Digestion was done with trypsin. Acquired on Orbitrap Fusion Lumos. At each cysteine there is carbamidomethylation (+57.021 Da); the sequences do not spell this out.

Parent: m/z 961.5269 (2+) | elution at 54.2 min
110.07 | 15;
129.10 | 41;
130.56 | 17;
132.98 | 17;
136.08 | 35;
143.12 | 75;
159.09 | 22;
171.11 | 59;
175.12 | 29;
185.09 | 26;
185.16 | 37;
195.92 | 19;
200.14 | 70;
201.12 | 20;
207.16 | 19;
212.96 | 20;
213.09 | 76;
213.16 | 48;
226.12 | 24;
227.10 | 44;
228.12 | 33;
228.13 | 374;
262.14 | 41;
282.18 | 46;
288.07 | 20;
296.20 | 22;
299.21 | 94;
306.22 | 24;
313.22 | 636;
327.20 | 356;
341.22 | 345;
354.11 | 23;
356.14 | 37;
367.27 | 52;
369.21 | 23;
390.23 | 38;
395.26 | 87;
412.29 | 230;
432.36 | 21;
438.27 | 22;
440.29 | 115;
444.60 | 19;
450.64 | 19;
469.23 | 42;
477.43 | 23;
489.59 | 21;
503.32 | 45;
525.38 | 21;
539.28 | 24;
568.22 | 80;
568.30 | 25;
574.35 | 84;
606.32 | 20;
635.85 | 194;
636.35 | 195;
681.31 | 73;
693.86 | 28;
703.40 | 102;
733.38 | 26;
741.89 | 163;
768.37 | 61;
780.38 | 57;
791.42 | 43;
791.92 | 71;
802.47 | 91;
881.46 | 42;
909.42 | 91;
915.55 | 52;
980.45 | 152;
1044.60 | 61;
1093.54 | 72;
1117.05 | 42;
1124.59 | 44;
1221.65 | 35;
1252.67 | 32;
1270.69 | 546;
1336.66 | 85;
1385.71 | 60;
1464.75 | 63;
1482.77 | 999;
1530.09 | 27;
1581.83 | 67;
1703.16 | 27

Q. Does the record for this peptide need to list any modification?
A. No, nothing to report.

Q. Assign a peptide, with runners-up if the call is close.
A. LGGIVPDPEEIVEALKDK (secure)

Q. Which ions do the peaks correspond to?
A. y2+ at 262.14; y3+ at 390.23; y4+ at 503.32; y5+ at 574.35; y6+ at 703.40; y7+ at 802.47; y8+ at 915.55; y9+ at 1044.60; y11+ at 1270.69; y11++ at 635.85; y12+ at 1385.71; y13+ at 1482.77; y13++ at 741.89; y14+ at 1581.83; y14++ at 791.42; b2+ at 171.11; b3+ at 228.13; b4+ at 341.22; b5+ at 440.29; y1-H2O+ at 129.10; y11-H2O+ at 1252.67; y13-H2O+ at 1464.75; a2+ at 143.12; a3+ at 200.14; a4+ at 313.22; a5+ at 412.29; int. PD-CO at 185.09; int. IV-CO at 185.16; int. PD at 213.09; int. IV at 213.16; int. PE at 227.10; int. GGIV at 327.20; int. PEE at 356.14; int. PEEI at 469.23; int. PDPEE at 568.22; int. PEEIV at 568.30; int. PDPEEI at 681.31; y11++ isotope at 636.35; y14++ isotope at 791.92

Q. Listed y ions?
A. y2, y3, y4, y5, y6, y7, y8, y9, y11, y12, y13 and y14.